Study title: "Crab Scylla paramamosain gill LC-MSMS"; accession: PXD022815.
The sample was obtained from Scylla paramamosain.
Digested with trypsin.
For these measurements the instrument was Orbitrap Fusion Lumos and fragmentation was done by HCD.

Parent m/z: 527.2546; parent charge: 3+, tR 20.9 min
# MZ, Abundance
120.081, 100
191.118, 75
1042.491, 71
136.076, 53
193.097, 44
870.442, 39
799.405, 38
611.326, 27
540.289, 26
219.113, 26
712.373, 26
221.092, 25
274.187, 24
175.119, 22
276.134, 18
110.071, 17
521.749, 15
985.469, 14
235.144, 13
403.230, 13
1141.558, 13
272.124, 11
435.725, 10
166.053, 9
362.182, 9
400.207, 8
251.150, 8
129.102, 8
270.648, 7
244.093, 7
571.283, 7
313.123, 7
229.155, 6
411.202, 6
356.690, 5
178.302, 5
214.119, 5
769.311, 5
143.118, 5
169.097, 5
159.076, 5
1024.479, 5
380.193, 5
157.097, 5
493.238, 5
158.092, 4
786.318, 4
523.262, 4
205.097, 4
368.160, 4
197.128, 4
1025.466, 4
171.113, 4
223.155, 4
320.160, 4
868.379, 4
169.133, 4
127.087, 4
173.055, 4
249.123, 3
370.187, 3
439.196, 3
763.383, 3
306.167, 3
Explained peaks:
ion	m/z
y1 +R	175.119
y2 +V	274.187
y3 +E	403.230
y4 +H	540.289
y4²⁺	270.648
y5 +A	611.326
y5²⁺	306.167
y6 +T	712.373
y6²⁺	356.690
y7 +S	799.405
y7²⁺	400.207
y8 +A	870.442
y8²⁺	435.725
y9 +D	985.469
y9²⁺	493.238
y10 +G	1042.491
y10²⁺	521.749
y11 +V	1141.558
y11²⁺	571.283
b2 +AF	219.113
b3 +G	276.134
b4 +Y	439.196
b9	868.379
y1-NH3	158.092
y4-NH3	523.262
y10-H2O	1024.479
y10-NH3	1025.466
a2	191.118
a4	411.202
int. VG-CO	129.102
int. VG	157.097
int. AS	159.076
int. GD	173.055
int. GY-CO	193.097
int. FG	205.097
int. GY	221.092
int. GDA	244.093
int. VGD	272.124
int. GYV	320.160
int. FGY	368.160
imm. H	110.071
imm. F	120.081
imm. Y	136.076
Best hit: AFGYVGDASTAHEVR, secure, 99%
Modified residues: none
Precursor mass error: -0.4 ppm
Intensity explained: 87%
Bonds covered: 13 of 14
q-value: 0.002
From protein: separase (O3P69_008877, A0AAW0TS28)
Residues: 87-101
Observed mass: 1578.742 Da
Specificity: one end was not made by the enzyme